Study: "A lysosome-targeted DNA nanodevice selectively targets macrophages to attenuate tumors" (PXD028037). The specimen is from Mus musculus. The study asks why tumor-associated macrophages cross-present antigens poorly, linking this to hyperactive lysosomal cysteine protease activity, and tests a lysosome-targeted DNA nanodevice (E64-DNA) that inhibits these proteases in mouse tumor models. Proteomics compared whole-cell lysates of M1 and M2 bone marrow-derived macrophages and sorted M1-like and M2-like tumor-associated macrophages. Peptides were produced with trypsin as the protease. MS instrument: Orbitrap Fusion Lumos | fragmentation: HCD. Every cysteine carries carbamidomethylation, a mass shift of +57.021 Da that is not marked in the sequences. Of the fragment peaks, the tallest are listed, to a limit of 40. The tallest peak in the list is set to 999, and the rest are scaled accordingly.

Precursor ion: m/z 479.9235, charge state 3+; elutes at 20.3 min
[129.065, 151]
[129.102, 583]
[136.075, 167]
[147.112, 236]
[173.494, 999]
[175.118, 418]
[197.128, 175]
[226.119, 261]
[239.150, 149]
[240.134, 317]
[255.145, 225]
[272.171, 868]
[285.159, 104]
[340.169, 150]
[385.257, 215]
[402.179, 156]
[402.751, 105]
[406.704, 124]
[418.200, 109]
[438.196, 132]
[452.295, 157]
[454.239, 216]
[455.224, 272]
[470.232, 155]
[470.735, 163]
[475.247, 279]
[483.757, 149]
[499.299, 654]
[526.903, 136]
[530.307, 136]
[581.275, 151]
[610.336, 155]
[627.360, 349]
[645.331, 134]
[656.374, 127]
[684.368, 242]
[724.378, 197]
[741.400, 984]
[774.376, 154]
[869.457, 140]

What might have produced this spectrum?
QKSQPQNQNIPR (confidence 99%)

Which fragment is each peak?
175.118 y(1)
226.119 int QP
239.150 b(2)-H2O
240.134 b(2)-NH3
255.145 y(2)-NH3
272.171 y(2)
285.159 b(5)²⁺
385.257 y(3)
454.239 b(4)-H2O
455.224 b(4)-NH3
470.232 b(8)²⁺
470.735 b(8)²⁺ 13C
475.247 y(8)-NH3²⁺
483.757 y(8)²⁺
499.299 y(4)
610.336 y(5)-NH3
627.360 y(5)
724.378 y(6)-NH3
741.400 y(6)
869.457 y(7)

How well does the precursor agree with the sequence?
The theoretical m/z is 479.9234, which gives an error of +0.2 ppm.

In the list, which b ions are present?
b5 and b8.

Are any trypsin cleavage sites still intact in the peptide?
No cut occurred after K2, so the count is 1.

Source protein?
Interferon-activable protein 204 (Ifi204, P0DOV2), residues 209 to 220; number of other genes with the same peptide: 2.